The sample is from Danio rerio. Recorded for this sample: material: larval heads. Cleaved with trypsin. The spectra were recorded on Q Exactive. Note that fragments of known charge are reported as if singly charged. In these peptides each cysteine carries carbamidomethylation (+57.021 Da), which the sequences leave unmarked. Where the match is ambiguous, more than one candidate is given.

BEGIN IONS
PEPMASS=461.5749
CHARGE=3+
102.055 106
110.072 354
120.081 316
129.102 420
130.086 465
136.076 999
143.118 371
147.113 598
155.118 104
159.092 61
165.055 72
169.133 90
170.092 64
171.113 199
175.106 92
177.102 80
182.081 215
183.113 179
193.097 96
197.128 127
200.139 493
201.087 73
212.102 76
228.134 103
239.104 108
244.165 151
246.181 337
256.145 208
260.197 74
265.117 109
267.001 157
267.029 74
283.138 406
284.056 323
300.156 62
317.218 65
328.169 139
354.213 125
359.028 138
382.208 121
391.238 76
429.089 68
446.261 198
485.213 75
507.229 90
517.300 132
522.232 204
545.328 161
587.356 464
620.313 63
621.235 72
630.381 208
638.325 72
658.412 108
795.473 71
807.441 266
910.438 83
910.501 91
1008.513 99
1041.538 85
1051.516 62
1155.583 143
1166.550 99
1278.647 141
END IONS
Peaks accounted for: 147.113 y1, 200.139 a2, 130.086 y1-NH3, 129.102 y1-H2O, 110.072 imm(H), 246.181 y2, 446.261 y4, 545.328 y5, 1155.583 y10, 658.412 y6, 102.055 imm(E), 228.134 b2, 910.501 y8, 1041.538 y9, 795.473 y7, 300.156 internal VAE
ID: NLNMDHIVAEVK
Probability: 0.99
Modifications: none | Molecular formula: C59H99N17O19S | Calculated mass: 1381.7024 Da | Error: +0.4 ppm | Backbone bonds with an ion: 9 of 11 | Observed mass: 1381.703 Da | Stretches of unproven order: N1-L2, A9-E10